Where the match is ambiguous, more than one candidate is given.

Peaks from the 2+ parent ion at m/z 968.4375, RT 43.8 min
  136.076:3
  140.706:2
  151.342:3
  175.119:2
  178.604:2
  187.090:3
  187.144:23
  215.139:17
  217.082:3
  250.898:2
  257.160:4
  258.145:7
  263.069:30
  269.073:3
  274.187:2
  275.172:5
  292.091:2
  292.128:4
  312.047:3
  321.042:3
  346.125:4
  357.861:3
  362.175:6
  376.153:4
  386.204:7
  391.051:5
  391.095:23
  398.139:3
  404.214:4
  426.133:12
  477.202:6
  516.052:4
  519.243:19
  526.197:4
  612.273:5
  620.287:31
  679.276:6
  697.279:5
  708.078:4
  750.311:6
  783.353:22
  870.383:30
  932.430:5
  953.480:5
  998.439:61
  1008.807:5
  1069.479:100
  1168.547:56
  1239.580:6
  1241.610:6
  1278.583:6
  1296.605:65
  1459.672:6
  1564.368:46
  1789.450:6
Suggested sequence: TIM(ox)DYGAVAGASYTDEQK - confident, 99%
Elemental formula: C82H126N20O32S
Precursor mass error: +1.9 ppm
Cleavages seen: 14 of 17
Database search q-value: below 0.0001
Measured neutral mass: 1934.860 Da
Stretches of unproven order: T1-I2, G10-A11, Q17-K18
What each peak is: imm. Y at 136.076 | a(2) at 187.144 | b(2) at 215.139 | TD internal at 217.082 | y(2)-H2O at 257.160 | y(2)-NH3 at 258.145 | M(ox)D internal at 263.069 | y(2) at 275.172 | YGA internal at 292.128 | TDE internal at 346.125 | b(3) at 362.175 | IM(ox)D internal at 376.153 | y(3)-H2O at 386.204 | y(3) at 404.214 | M(ox)DY internal at 426.133 | b(4) at 477.202 | y(4) at 519.243 | y(5) at 620.287 | b(6)-H2O at 679.276 | b(6) at 697.279 | b(7)-H2O at 750.311 | y(6) at 783.353 | y(7) at 870.383 | y(9) at 998.439 | y(10) at 1069.479 | y(11) at 1168.547 | y(12) at 1239.580 | y(13)-H2O at 1278.583 | y(13) at 1296.605 | y(14) at 1459.672

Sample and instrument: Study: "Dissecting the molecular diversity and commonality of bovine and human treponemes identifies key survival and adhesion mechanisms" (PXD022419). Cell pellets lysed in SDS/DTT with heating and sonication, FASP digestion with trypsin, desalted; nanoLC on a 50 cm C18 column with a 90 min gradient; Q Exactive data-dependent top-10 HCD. Recorded for this sample: organism: Treponema phagedenis; material: cell pellet. The peptides come from proteins digested with trypsin. The instrument in this experiment was Q Exactive.